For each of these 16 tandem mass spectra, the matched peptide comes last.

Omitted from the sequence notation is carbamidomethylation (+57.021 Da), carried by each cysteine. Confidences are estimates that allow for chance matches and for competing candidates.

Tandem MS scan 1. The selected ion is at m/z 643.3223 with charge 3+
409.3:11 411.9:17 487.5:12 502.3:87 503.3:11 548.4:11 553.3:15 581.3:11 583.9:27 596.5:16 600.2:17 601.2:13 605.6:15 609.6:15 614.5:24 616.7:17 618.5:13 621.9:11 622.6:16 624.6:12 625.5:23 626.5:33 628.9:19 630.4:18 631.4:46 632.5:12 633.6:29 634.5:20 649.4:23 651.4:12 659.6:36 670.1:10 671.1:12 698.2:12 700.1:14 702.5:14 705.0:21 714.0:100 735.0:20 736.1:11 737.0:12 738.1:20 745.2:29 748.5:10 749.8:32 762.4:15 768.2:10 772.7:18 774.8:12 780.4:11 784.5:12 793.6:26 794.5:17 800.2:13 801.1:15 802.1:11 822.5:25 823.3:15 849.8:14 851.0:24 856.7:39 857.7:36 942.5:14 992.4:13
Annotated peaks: 502.3 -> y(4) | 649.4 -> y(5) +F | 992.4 -> y(8) +DDL | 583.9 -> b(9)²⁺ | 714.0 -> b(11)²⁺ +LF | 631.4 -> b(10)-H2O²⁺ or y(5)-H2O | 762.4 -> y(6) or b(12)²⁺ | 780.4 -> y(12)²⁺ or a(6) | 503.3 -> y(4) iso1
Putative peptide: VRLEYFQDDLFPETR - 90%
Modifications: none | Formula: C88H130N22O27 | Share of listed intensity explained: 26% | Bonds covered: 4 of 14 | Measured neutral mass: 1926.945 Da | Order taken from the database: V1-Q7, P12-R15

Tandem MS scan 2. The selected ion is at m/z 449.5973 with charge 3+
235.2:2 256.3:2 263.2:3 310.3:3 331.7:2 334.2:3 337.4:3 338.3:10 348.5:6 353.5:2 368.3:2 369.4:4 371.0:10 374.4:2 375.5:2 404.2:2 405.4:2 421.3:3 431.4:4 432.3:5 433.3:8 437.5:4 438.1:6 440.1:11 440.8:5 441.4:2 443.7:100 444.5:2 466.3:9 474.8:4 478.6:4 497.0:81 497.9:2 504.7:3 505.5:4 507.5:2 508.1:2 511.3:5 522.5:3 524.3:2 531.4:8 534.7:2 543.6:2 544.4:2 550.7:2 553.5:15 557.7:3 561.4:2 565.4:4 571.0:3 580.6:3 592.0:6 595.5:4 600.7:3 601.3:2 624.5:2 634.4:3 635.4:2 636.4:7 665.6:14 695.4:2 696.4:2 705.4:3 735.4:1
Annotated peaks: 511.3 -> y(4) | 695.4 -> y(6) +AI | 497.0 -> y(9)²⁺ +PAE | 553.5 -> y(10)²⁺ +I | 440.1 -> y(8)-NH3²⁺ | 338.3 -> b(3)-NH3 | 443.7 -> parent-H2O³⁺
Putative peptide: QIIPAEAIHINK - 99%
Modifications: none | Formula: C61H103N17O17 | Share of listed intensity explained: 52% | Bonds covered: 4 of 11 | Measured neutral mass: 1345.770 Da | Order taken from the database: Q1-I2, P4-E6, A7-I8, H9-K12

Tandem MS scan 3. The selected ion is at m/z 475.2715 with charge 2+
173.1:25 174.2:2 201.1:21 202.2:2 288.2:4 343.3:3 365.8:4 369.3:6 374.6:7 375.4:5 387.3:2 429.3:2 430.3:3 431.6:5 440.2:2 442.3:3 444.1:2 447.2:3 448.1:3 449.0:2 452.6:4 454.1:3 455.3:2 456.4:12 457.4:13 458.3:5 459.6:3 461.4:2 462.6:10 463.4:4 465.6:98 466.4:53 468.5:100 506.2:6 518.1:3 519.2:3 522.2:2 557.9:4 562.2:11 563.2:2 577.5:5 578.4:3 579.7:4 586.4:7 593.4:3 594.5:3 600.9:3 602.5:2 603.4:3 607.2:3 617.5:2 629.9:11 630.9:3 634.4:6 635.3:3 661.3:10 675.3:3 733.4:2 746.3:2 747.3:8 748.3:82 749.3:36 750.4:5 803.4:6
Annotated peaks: 343.3 -> y(3) +PVK | 506.2 -> y(4) +Y | 634.4 -> y(5) +K | 749.3 -> y(6) +D | 201.1 -> b(2) +SL | 444.1 -> b(4) +DK | 607.2 -> b(5) +Y | 803.4 -> b(7) +PV | 173.1 -> a(2) | 466.4 -> parent-H2O²⁺ | 635.3 -> y(5) iso1 | 750.4 -> y(6) iso1
Putative peptide: SLDKYPVK - 99%
Modifications: none | Formula: C44H72N10O13 | Share of listed intensity explained: 25% | Bonds covered: 5 of 7 | Measured neutral mass: 948.528 Da | Order taken from the database: S1-L2, P6-V7

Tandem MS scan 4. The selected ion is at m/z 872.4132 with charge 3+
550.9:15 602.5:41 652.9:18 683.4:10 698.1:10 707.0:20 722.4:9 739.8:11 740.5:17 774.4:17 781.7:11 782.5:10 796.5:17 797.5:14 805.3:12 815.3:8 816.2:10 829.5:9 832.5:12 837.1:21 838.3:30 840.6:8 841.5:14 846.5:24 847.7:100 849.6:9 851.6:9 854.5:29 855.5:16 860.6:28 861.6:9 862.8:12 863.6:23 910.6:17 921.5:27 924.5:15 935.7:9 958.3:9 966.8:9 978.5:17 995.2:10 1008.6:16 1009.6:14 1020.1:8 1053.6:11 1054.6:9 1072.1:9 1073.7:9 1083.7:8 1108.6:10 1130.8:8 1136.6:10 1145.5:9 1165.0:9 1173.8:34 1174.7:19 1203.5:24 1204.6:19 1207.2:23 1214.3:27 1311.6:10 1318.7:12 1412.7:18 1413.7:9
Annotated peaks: 774.4 -> y(7) | 978.5 -> y(9) +GF | 1203.5 -> y(11) +PQ | 602.5 -> y(11)²⁺ | 652.9 -> y(12)²⁺ +T | 846.5 -> y(15)²⁺ +EEE | 910.6 -> y(16)²⁺ +Q | 683.4 -> b(7) | 796.5 -> b(8) +L | 924.5 -> b(9) +Q | 1053.6 -> b(10) +E | 1311.6 -> b(12) +EE | 1412.7 -> b(13) +T | 707.0 -> b(13)²⁺ | 847.7 -> b(16)²⁺ +PQG | 995.2 -> b(18)²⁺ +FF | 1214.3 -> b(22)²⁺ | 921.5 -> b(17)²⁺ or y(8) | 1204.6 -> y(11) iso1 | 1413.7 -> b(13) iso1
Putative peptide: AIAAQDLLQEEETPQGFFEDHGLG - 90%
Modifications: none | Formula: C115H171N29O41 | Share of listed intensity explained: 43% | Bonds covered: 11 of 23 | Measured neutral mass: 2614.218 Da | Order taken from the database: A1-L7, P14-Q15, E19-G22, L23-G24

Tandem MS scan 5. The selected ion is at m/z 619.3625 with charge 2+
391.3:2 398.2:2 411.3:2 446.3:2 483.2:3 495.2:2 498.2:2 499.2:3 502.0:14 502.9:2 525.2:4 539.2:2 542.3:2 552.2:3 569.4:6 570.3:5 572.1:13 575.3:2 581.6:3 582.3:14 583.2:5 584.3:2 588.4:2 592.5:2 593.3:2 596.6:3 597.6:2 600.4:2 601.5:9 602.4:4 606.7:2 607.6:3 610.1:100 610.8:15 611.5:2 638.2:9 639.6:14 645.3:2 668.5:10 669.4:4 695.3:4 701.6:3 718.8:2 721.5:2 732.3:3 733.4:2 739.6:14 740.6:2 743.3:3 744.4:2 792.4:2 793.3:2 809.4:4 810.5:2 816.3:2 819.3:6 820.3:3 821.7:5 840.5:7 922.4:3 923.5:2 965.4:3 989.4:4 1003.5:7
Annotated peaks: 569.4 -> y(5) | 668.5 -> y(6) +V | 739.6 -> y(7) +A | 499.2 -> b(4) | 570.3 -> b(5) +A | 669.4 -> b(6) +V | 552.2 -> b(5)-H2O | 542.3 -> a(5) | 610.1 -> parent-H2O²⁺ | 740.6 -> y(7) iso1
Putative peptide: YAYTAVPVLIK - 99%
Modifications: none | Formula: C61H96N12O15 | Share of listed intensity explained: 40% | Bonds covered: 3 of 10 | Measured neutral mass: 1236.710 Da | Order taken from the database: Y1-T4, P7-K11

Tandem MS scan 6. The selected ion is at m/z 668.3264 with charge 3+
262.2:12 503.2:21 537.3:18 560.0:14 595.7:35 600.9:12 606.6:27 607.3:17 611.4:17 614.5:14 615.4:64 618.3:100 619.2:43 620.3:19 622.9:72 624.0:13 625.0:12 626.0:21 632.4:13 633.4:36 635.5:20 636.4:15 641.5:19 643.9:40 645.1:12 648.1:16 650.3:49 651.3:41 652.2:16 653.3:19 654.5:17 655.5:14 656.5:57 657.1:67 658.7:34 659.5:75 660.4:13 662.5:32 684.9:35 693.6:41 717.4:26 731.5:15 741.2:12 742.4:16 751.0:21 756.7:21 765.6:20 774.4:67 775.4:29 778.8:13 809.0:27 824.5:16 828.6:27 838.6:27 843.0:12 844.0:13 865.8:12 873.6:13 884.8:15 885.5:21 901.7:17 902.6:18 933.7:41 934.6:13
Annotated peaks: 503.2 -> y(5) | 618.3 -> y(6) +D | 717.4 -> y(7) +V | 774.4 -> y(8) +G | 902.6 -> y(9) +Q | 615.4 -> b(10)²⁺ | 643.9 -> b(11)²⁺ +G | 693.6 -> b(12)²⁺ +V | 751.0 -> b(13)²⁺ +D | 844.0 -> b(15)²⁺ +AD | 662.5 -> parent-H2O³⁺ | 619.2 -> y(6) iso1 | 775.4 -> y(8) iso1
Putative peptide: KILQEEMDNQGVDADAAR - 90%
Modifications: none | Formula: C81H135N25O32S | Share of listed intensity explained: 30% | Bonds covered: 6 of 17 | Measured neutral mass: 2001.957 Da | Order taken from the database: K1-N9, A14-D15, A16-R18

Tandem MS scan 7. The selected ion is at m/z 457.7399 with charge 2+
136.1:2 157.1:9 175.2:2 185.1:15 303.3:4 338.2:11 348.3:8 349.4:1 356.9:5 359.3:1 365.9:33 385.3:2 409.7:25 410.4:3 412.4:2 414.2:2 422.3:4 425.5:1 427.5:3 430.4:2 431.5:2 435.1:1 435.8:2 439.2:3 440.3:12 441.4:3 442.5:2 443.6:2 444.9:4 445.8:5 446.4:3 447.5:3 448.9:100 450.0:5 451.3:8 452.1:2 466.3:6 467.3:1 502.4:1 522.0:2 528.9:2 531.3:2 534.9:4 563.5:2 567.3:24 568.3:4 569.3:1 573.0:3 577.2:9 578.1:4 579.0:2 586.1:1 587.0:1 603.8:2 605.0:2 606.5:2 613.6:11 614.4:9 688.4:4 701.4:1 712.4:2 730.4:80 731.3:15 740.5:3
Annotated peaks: 175.2 -> y(1) +R | 338.2 -> y(2) +Y | 466.3 -> y(3) +Q | 567.3 -> y(4) +T | 730.4 -> y(5) +Y | 365.9 -> y(5)²⁺ | 422.3 -> y(6)²⁺ +L | 185.1 -> b(2) +AL | 348.3 -> b(3) +Y | 577.2 -> b(5) +TQ | 740.5 -> b(6) +Y | 157.1 -> a(2) or y(1)-H2O | 448.9 -> parent-H2O²⁺ | 467.3 -> y(3) iso1 | 568.3 -> y(4) iso1 | 578.1 -> b(5) iso1 | 731.3 -> y(5) iso1
Putative peptide: ALYTQYR - 99%
Modifications: none | Formula: C42H63N11O12 | Share of listed intensity explained: 67% | Bonds covered: 6 of 6 | Measured neutral mass: 913.465 Da | Order taken from the database: none

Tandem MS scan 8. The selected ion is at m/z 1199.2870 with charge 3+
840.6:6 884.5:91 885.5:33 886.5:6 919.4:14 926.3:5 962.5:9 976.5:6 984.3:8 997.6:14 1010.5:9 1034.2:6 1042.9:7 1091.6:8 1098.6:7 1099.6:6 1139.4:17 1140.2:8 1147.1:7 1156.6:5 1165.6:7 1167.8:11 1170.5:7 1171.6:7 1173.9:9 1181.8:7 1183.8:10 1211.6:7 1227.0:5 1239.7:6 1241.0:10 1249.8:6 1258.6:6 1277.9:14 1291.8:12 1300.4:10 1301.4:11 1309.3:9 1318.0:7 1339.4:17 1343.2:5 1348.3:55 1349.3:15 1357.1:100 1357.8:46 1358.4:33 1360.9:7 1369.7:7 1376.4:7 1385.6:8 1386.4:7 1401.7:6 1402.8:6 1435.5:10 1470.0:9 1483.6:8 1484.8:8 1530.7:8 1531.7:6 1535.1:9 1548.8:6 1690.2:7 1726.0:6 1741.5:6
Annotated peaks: 884.5 -> y(8) | 997.6 -> y(9) +I | 1098.6 -> y(10) +T | 1211.6 -> y(11) +I | 1470.0 -> y(13) +EE | 919.4 -> y(17)²⁺ | 1139.4 -> y(21)²⁺ | 1535.1 -> y(28)²⁺ | 1249.8 -> b(23)²⁺ | 1300.4 -> b(24)²⁺ +T | 1357.1 -> b(25)²⁺ +I | 1241.0 -> b(23)-H2O²⁺ | 885.5 -> y(8) iso1
Putative peptide: TSLILSLVSEEFPDEVPAKAEEITIPADVTPER - 90%
Modifications: none | Formula: C160H259N37O56 | Share of listed intensity explained: 39% | Bonds covered: 8 of 32 | Measured neutral mass: 3594.839 Da | Order taken from the database: T1-L5, S6-F12, P13-V16, P17-A20, P26-R33

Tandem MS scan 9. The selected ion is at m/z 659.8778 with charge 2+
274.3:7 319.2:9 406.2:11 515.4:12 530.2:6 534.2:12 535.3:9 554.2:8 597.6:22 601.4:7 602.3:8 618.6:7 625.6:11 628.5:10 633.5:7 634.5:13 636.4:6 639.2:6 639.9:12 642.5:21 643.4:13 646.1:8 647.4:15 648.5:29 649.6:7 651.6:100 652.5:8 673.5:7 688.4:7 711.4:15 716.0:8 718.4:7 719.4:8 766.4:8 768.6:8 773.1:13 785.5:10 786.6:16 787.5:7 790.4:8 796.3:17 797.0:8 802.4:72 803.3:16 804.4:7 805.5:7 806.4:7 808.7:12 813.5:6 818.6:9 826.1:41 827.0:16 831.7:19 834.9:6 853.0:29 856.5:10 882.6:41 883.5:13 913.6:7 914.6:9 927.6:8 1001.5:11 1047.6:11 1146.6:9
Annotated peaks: 319.2 -> y(3) +GSR | 406.2 -> y(4) +S | 534.2 -> y(5) +Q | 647.4 -> y(6) +L | 718.4 -> y(7) +A | 1001.5 -> y(10) +VLA | 530.2 -> b(5) | 601.4 -> b(6) +A | 785.5 -> b(8) +AL | 913.6 -> b(9) +Q
Putative peptide: VAFVLAALQSGSR - 99%
Modifications: none | Formula: C59H99N17O17 | Share of listed intensity explained: 11% | Bonds covered: 7 of 12 | Measured neutral mass: 1317.741 Da | Order taken from the database: V1-F3, V4-L5, G11-R13

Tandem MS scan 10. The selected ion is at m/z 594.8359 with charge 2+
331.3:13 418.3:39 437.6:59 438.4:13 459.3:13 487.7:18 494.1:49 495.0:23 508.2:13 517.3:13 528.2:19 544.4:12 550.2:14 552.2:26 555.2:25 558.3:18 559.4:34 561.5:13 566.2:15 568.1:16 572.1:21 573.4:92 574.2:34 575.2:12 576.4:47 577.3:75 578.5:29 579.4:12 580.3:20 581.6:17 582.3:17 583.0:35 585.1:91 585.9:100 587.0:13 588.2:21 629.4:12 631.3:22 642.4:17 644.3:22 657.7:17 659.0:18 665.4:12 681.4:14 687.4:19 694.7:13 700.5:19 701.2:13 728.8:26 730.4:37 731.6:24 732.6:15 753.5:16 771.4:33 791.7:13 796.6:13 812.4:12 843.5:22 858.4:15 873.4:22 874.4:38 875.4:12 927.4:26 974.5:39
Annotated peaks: 331.3 -> y(3) +PSK | 418.3 -> y(4) +S | 517.3 -> y(5) +V | 631.3 -> y(6) +N | 730.4 -> y(7) +V | 843.5 -> y(8) +I | 974.5 -> y(9) +M | 487.7 -> y(9)²⁺ | 544.4 -> y(10)²⁺ +L | 459.3 -> b(4) | 558.3 -> b(5) +V | 771.4 -> b(7) +NV | 858.4 -> b(8) +S | 753.5 -> b(7)-H2O | 585.9 -> parent-H2O²⁺
Putative peptide: TLMIVNVSPSK - 99%
Modifications: none | Formula: C52H93N13O16S | Share of listed intensity explained: 25% | Bonds covered: 8 of 10 | Source protein: Kinesin-like protein (A0A8W8MIT6) | Position in protein: 616-626 | Taxon: Magallana gigas | Measured neutral mass: 1187.657 Da | Order taken from the database: P9-K11

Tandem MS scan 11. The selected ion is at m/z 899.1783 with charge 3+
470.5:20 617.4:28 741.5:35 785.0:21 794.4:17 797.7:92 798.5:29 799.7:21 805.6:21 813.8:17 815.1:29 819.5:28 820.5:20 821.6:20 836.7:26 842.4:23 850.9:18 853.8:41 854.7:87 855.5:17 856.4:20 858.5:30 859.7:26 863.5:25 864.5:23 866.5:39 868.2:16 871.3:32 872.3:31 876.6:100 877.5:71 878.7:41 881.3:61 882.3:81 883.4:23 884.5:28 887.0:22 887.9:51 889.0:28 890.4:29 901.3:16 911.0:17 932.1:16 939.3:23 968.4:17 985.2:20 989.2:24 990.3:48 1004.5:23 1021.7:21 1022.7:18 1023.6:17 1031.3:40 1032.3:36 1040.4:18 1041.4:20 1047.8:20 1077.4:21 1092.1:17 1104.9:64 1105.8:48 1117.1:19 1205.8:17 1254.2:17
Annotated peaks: 470.5 -> y(4) | 617.4 -> y(5) +F | 819.5 -> y(7) +TT | 876.6 -> y(8) +G | 836.7 -> y(15)²⁺ | 797.7 -> b(14)²⁺ | 853.8 -> b(15)²⁺ +I | 939.3 -> b(17)²⁺ +LG | 1040.4 -> b(19)²⁺ +TT | 858.5 -> y(8)-H2O | 1031.3 -> b(19)-H2O²⁺ | 1104.9 -> b(20)-H2O²⁺ | 877.5 -> y(8) iso1
Putative peptide: FYVDPAMSIIMVIIILGTTFPLLK - 90%
Modifications: none | Formula: C131H211N25O31S2 | Share of listed intensity explained: 29% | Bonds covered: 7 of 23 | Measured neutral mass: 2694.513 Da | Order taken from the database: F1-I9, I10-I14, P21-K24

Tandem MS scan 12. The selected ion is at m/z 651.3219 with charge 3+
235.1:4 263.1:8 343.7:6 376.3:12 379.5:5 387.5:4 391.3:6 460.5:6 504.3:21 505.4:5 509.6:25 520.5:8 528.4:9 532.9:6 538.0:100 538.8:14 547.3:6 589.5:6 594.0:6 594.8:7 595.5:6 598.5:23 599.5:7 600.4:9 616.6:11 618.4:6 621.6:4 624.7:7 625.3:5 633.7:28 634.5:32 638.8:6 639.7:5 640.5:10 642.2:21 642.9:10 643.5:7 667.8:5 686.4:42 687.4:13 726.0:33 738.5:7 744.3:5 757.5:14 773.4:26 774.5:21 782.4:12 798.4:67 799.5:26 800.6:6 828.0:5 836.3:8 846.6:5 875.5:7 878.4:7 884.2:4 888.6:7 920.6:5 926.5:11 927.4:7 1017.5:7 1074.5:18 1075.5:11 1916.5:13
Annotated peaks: 686.4 -> y(6) | 343.7 -> y(6)²⁺ | 757.5 -> y(7) +A | 379.5 -> y(7)²⁺ | 888.6 -> y(8) +M | 1074.5 -> y(9) +W | 538.0 -> y(9)²⁺ | 667.8 -> y(11)²⁺ +PY | 618.4 -> b(6) | 878.4 -> b(8) +PY | 532.9 -> b(9)²⁺ +W | 598.5 -> b(10)²⁺ +M | 633.7 -> b(11)²⁺ +A | 600.4 -> b(6)-H2O | 687.4 -> y(6) iso1 | 1075.5 -> y(9) iso1
Putative peptide: QTMVGTPYWMAPEVVSR - 90%
Modifications: none | Formula: C87H134N22O25S2 | Share of listed intensity explained: 35% | Bonds covered: 5 of 16 | Measured neutral mass: 1950.944 Da | Order taken from the database: Q1-T6, P7-Y8, P12-R17

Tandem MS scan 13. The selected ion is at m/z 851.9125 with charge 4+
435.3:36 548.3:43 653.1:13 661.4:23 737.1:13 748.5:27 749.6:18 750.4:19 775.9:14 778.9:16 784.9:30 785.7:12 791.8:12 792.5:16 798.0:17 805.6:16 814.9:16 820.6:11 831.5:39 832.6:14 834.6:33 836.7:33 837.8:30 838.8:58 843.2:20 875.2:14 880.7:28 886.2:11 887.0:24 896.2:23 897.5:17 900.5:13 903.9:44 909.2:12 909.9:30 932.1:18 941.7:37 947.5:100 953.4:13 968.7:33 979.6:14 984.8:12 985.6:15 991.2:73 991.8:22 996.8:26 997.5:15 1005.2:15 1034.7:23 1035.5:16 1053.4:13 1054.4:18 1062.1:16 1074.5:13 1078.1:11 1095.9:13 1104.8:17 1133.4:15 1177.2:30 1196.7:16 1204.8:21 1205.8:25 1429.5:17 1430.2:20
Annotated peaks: 435.3 -> y(3) +MER | 548.3 -> y(4) +L | 748.5 -> y(6) +SL | 1074.5 -> y(30)³⁺ | 968.7 -> b(17)²⁺ | 1054.4 -> b(20)²⁺ +GGG | 1104.8 -> b(21)²⁺ +T | 1133.4 -> b(22)²⁺ +G | 1429.5 -> b(28)²⁺ | 979.6 -> y(8)-NH3 | 985.6 -> y(19)-H2O²⁺ | 886.2 -> b(16)-H2O²⁺ | 661.4 -> y(5) or a(6)
Putative peptide: LADQCTGLQGFLIFHSFGGGTGSGFTSLLMER - 90%
Modifications: only the fixed ones | Formula: C151H230N40O46S2 | Share of listed intensity explained: 19% | Bonds covered: 8 of 31 | Measured neutral mass: 3403.621 Da | Order taken from the database: L1-A2, D3-F17, S23-T26, S27-L28, M30-R32

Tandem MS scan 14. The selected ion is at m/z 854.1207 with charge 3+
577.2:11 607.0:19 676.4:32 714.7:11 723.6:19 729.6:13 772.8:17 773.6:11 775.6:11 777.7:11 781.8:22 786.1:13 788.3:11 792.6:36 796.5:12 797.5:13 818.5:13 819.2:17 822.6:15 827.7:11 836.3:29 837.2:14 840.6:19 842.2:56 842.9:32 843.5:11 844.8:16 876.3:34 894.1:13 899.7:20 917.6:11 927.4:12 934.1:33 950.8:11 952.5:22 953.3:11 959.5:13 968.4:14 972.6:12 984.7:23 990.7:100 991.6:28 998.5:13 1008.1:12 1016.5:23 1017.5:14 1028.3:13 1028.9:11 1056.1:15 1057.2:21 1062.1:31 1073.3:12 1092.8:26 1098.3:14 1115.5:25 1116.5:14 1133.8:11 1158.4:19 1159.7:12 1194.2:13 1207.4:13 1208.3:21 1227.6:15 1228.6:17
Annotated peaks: 577.2 -> y(5) | 676.4 -> y(6) +V | 775.6 -> y(7) +V | 876.3 -> y(8) +T | 990.7 -> y(9) +N | 723.6 -> y(13)²⁺ | 772.8 -> y(14)²⁺ +V | 822.6 -> y(15)²⁺ +V | 1016.5 -> b(9) | 1115.5 -> b(10) +V | 1228.6 -> b(11) +L | 729.6 -> b(13)²⁺ +ND | 786.1 -> b(14)²⁺ +I | 842.9 -> b(15)²⁺ +N | 1057.2 -> b(19)²⁺ | 1092.8 -> b(20)²⁺ +A | 1158.4 -> b(21)²⁺ +M | 998.5 -> b(9)-H2O | 934.1 -> b(17)-H2O²⁺ | 991.6 -> y(9) iso1 | 1017.5 -> b(9) iso1 | 1116.5 -> b(10) iso1
Putative peptide: ISFGPQTWVVLNDINTVVEAMVK - 90%
Modifications: none | Formula: C117H186N28O34S | Share of listed intensity explained: 44% | Bonds covered: 13 of 22 | Source protein: Steroid 21-hydroxylase (CYP356A1, A6YRK7) | Position in protein: 70-92 | Taxon: Magallana gigas | Measured neutral mass: 2559.340 Da | Order taken from the database: I1-W8, N12-D13, V22-K23

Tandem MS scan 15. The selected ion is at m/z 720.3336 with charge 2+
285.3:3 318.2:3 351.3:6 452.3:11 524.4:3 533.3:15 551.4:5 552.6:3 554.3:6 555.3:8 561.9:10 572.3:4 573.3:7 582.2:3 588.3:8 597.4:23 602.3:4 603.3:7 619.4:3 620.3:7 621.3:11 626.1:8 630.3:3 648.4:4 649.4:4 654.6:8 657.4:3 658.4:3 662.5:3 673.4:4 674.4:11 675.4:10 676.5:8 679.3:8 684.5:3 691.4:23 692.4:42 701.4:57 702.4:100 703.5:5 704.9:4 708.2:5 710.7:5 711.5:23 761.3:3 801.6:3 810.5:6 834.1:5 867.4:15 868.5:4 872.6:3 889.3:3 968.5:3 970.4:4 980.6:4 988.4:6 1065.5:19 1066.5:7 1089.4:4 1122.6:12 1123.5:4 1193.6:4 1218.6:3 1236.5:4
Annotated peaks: 351.3 -> y(3) +FGK | 452.3 -> y(4) +T | 551.4 -> y(5) +V | 679.3 -> y(6) +Q | 810.5 -> y(7) +M | 867.4 -> y(8) +G | 968.5 -> y(9) +T | 1065.5 -> y(10) +P | 1122.6 -> y(11) +G | 561.9 -> y(11)²⁺ | 1193.6 -> y(12) +A | 597.4 -> y(12)²⁺ | 318.2 -> b(3) +MDA | 573.3 -> b(6) +GPT | 630.3 -> b(7) +G | 761.3 -> b(8) +M | 889.3 -> b(9) +Q | 988.4 -> b(10) +V | 1089.4 -> b(11) +T | 1236.5 -> b(12) +F | 588.3 -> y(12)-H2O²⁺ | 555.3 -> b(6)-H2O | 970.4 -> b(10)-H2O | 1218.6 -> b(12)-H2O | 533.3 -> y(5)-H2O or y(10)²⁺ | 711.5 -> parent-H2O²⁺ | 868.5 -> y(8) iso1 | 1066.5 -> y(10) iso1 | 1123.5 -> y(11) iso1
Putative peptide: MDAGPTGMQVTFGK - 99%
Modifications: none | Formula: C61H98N16O20S2 | Share of listed intensity explained: 38% | Bonds covered: 11 of 13 | Source protein: Secreted protein (A0A8W8LQX9) | Position in protein: 65-78 | Taxon: Magallana gigas | Measured neutral mass: 1438.653 Da | Order taken from the database: M1-D2, G13-K14

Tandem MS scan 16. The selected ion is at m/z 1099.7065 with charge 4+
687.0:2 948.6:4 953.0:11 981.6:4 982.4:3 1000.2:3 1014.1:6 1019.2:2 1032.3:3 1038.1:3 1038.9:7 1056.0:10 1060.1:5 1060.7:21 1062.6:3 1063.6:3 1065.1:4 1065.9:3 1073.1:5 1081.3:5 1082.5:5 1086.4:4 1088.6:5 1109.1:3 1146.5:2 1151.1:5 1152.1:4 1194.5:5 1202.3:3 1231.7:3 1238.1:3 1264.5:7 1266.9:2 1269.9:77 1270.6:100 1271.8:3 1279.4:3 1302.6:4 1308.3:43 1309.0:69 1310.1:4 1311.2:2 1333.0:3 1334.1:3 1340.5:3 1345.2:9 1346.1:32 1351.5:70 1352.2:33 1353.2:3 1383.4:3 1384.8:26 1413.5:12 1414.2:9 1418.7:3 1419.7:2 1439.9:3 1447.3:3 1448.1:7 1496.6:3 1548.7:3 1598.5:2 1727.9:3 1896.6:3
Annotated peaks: 687.0 -> y(11)²⁺ | 1447.3 -> y(23)²⁺ | 1496.6 -> y(24)²⁺ +V | 1269.9 -> y(31)³⁺ | 1308.3 -> y(32)³⁺ +D | 1351.5 -> y(33)³⁺ +E | 1413.5 -> y(35)³⁺ +SV | 981.6 -> y(8)-H2O | 1345.2 -> y(33)-H2O³⁺ | 982.4 -> y(8)-H2O iso1
Putative peptide: SASVEDPEEEETTVETEDEEFEHFIDEDEFEGFEKDK - 90%
Modifications: none | Formula: C188H267N41O81 | Share of listed intensity explained: 32% | Bonds covered: 7 of 36 | Measured neutral mass: 4394.797 Da | Order taken from the database: S1-A2, S3-V4, P7-T13, E15-D26, E27-K37

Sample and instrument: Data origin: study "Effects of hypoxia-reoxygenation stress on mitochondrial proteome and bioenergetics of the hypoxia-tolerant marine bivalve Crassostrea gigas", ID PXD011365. The sample analysed here came from Magallana gigas. Digestion: trypsin. The fragment scans are low resolution (about ±0.5 m/z).